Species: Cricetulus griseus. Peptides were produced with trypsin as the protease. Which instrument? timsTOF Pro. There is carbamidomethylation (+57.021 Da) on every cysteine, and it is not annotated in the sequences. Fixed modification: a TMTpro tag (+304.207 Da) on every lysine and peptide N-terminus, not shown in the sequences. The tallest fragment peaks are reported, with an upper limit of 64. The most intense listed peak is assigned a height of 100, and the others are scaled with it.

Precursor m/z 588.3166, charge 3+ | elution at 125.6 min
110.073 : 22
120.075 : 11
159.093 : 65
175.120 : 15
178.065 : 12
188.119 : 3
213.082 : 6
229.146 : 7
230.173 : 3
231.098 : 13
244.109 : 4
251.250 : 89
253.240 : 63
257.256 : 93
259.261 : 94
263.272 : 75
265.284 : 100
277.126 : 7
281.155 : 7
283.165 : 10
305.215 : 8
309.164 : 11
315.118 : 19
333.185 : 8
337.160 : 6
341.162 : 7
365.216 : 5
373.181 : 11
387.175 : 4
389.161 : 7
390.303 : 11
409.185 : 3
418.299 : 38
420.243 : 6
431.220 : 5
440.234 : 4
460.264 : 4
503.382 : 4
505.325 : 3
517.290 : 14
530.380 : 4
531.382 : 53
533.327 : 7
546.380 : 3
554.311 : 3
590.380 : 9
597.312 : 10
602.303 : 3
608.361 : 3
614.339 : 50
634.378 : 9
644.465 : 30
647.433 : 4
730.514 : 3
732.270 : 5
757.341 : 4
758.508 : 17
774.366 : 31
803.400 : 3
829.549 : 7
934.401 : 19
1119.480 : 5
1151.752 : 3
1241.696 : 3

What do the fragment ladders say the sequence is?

Precursor neutral mass is 1761.928 Da (m/z 588.3166, charge state 3+).

We read the y series from the C-terminus, starting from water plus a proton (19.018):
y1 175.120: +156.102 = R
y3 460.264: +285.144 = tentatively E + R, or V + W, order unknown
y4 517.290: +57.026 = G
y5 614.339: +97.049 = P
y6 774.366: +160.027 = C(+57.02)
y7 934.401: +160.035 = C(+57.02)
y9 1119.480: +185.079 = tentatively A + N, or G + Q, order unknown
End of the y ladder to MH+: 643.46 = unidentified residues

With a proton (1.007) as the starting point, the b ladder from the N-terminus reads:
b1 418.299: +417.292 = L/I with the terminal +304.21
b2 531.382: +113.083 = L/I
b3 644.465: +113.083 = L/I
b4 758.508: +114.043 = N
b5 829.549: +71.041 = A

So far the sequence reads LLLNACCPG{285.144}R, with masses in place of the unread parts. I and L are not distinguished.

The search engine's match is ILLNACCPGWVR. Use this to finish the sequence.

285.144 Da is WV, whose residues add up to 285.148.
Its calculated mass is 1761.934 Da, and the precursor gives 1761.928.

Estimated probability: 0.99
Marked peaks: 159.093 imm. W, 175.120 y1, 305.215 tag ion, 341.162 int(PGW), 390.303 a1, 418.299 b1, 460.264 y3, 503.382 a2, 517.290 y4, 531.382 b2, 597.312 y5-17, 614.339 y5, 644.465 b3, 730.514 a4, 757.341 y6-17, 758.508 b4, 774.366 y6, 829.549 b5, 934.401 y7, 1119.480 y9